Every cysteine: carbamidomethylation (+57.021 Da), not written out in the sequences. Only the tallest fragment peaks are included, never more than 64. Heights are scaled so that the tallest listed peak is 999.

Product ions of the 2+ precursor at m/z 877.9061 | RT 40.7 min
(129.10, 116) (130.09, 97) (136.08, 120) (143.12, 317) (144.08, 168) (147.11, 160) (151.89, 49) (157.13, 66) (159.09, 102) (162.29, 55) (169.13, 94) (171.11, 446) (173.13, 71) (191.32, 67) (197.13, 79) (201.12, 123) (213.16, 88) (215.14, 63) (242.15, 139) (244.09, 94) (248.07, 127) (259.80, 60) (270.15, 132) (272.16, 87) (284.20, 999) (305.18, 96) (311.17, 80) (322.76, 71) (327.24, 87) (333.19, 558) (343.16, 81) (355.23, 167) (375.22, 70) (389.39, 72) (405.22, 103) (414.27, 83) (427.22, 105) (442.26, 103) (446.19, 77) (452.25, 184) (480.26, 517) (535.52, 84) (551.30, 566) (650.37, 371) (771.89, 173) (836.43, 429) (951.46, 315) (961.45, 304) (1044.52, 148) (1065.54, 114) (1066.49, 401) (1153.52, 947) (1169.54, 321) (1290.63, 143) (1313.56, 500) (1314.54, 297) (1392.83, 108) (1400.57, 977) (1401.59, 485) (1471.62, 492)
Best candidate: GLLASCSDDGEVAFWK
Confidence in the match: 99%
Modified residues: only the fixed ones | Monoisotopic mass: 1753.7981 Da | Intensity explained: 66% | Source protein: Probable cytosolic iron-sulfur protein assembly protein CIAO1 (CIAO1, O76071) | Observed mass: 1753.798 Da
Assigned peaks: 147.11 = y1 | 333.19 = y2 | 480.26 = y3 | 551.30 = y4 | 650.37 = y5 | 836.43 = y7 | 951.46 = y8 | 1066.49 = y9 | 1153.52 = y10 | 1313.56 = y11 | 1400.57 = y12 | 1471.62 = y13 | 171.11 = b2 | 284.20 = b3 | 355.23 = b4 | 442.26 = b5 | 129.10 = y1-H2O | 130.09 = y1-NH3 | 143.12 = a2 | 327.24 = a4 | 414.27 = a5 | 248.07 = int SC | 272.16 = int LAS | 159.09 = imm. W

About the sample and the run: The sample originates from Homo sapiens. The sample: run type: fraction series; strain: Hep3B; material: cells; health: hepatocellular carcinoma; method: Q Exactive, data-dependent LC-MS/MS; fraction: fraction 7. Fragmentation | HCD.